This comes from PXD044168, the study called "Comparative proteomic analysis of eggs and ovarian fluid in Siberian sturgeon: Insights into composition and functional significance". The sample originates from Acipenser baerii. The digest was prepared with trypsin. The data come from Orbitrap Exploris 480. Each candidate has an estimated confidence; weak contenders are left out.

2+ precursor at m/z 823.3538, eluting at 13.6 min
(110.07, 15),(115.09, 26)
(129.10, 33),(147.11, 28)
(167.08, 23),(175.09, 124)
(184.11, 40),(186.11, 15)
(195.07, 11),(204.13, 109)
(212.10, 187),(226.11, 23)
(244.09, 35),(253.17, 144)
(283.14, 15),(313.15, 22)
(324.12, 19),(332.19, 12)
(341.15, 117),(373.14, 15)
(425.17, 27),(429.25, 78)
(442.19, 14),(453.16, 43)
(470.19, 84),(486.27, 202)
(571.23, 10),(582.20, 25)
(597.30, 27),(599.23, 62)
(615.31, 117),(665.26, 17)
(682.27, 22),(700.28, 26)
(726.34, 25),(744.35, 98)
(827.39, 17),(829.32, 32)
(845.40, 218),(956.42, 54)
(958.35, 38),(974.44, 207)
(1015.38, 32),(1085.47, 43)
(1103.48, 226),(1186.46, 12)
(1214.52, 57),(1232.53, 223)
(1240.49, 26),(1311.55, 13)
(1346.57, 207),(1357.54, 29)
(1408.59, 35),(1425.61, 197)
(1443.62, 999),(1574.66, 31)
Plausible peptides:
  AMPNEEETEEGPQGK [99%]
Chemical formula: C66H104N18O29S
Monoisotopic mass: 1644.6937 Da
Precursor mass error: -0.4 ppm
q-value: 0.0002
Source protein: Vitellogenin (EOD39_12989, A0A662YPP2)
Position in protein: 1057-1071
Precursor neutral mass: 1644.693 Da
Residues whose order the peaks leave open: none
Fragment assignments:
(110.07, 15) = ?,(115.09, 26) = ?
(129.10, 33) = ?,(147.11, 28) = y1
(167.08, 23) = ?,(175.09, 124) = a2
(184.11, 40) = internal PN-CO,(186.11, 15) = ?
(195.07, 11) = ?,(204.13, 109) = y2
(212.10, 187) = internal PN,(226.11, 23) = ?
(244.09, 35) = internal NE,(253.17, 144) = ?
(283.14, 15) = internal GPQ,(313.15, 22) = ?
(324.12, 19) = ?,(332.19, 12) = y3
(341.15, 117) = internal PNE,(373.14, 15) = internal NEE
(425.17, 27) = ?,(429.25, 78) = y4
(442.19, 14) = ?,(453.16, 43) = ?
(470.19, 84) = internal PNEE,(486.27, 202) = y5
(571.23, 10) = ?,(582.20, 25) = ?
(597.30, 27) = y6-H2O,(599.23, 62) = internal PNEEE
(615.31, 117) = y6,(665.26, 17) = ?
(682.27, 22) = ?,(700.28, 26) = internal PNEEET
(726.34, 25) = y7-H2O,(744.35, 98) = y7
(827.39, 17) = y8-H2O,(829.32, 32) = ?
(845.40, 218) = y8,(956.42, 54) = ?
(958.35, 38) = ?,(974.44, 207) = y9
(1015.38, 32) = ?,(1085.47, 43) = y10-H2O
(1103.48, 226) = y10,(1186.46, 12) = ?
(1214.52, 57) = y11-H2O,(1232.53, 223) = y11
(1240.49, 26) = ?,(1311.55, 13) = ?
(1346.57, 207) = y12,(1357.54, 29) = ?
(1408.59, 35) = ?,(1425.61, 197) = y13-H2O
(1443.62, 999) = y13,(1574.66, 31) = y14